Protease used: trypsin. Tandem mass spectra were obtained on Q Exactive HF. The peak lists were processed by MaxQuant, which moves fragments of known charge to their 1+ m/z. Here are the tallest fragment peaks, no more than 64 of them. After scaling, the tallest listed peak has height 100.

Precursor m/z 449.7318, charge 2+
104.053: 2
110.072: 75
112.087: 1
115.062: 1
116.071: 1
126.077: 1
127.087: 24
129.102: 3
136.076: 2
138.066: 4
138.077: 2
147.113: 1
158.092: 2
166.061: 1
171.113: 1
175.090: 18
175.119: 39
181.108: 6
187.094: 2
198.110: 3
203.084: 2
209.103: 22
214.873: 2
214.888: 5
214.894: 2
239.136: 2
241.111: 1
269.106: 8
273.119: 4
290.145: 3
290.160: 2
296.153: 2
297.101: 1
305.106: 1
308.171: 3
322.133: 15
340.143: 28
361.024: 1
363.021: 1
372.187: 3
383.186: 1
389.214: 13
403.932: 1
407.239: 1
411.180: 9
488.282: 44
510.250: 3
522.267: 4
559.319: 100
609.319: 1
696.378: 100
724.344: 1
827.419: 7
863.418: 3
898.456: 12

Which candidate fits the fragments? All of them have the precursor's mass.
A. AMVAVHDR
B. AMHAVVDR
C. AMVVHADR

Candidate B. How many b and y ions does each candidate match? 7 for A, 13 for B and 7 for C.

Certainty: 99%
Assignments: {"y1": 175.119, "y2": 290.145, "y3": 389.214, "y4": 488.282, "y5": 559.319, "y6": 696.378, "y7": 827.419, "b2": 203.084, "b3": 340.143, "b4": 411.180, "b5": 510.250, "b6": 609.319, "b7": 724.344, "y1-NH3": 158.092, "y2-NH3": 273.119, "y3-NH3": 372.187, "b3-H2O": 322.133, "b6-H2O++": 296.153, "a2": 175.090, "a4": 383.186, "prec": 898.456, "internal AV": 171.113, "internal HA-CO": 181.108, "internal HA": 209.103, "internal MH-CO": 241.111, "internal MH": 269.106, "internal HAV": 308.171, "internal HAVV": 407.239, "imm M": 104.053, "imm H": 110.072, "imm R-NH3": 112.087}